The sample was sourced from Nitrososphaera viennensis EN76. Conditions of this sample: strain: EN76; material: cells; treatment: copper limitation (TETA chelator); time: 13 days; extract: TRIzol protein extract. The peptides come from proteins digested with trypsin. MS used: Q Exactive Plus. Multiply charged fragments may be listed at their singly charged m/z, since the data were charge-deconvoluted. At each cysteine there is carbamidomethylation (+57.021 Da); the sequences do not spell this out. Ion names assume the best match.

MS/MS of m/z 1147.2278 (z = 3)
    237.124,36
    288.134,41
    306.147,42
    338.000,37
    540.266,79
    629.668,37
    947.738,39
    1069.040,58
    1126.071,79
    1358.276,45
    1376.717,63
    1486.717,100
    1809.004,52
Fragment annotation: 540.266 y4, 1069.040 y18 2+, 306.147 b3 +GFT, 288.134 b3-H2O
Interpretation: GFTYGYSDLWLSPETRQEIADTIQKTYEK, 60%; another sequence or form, 40%
Neutral mass: 3438.662 Da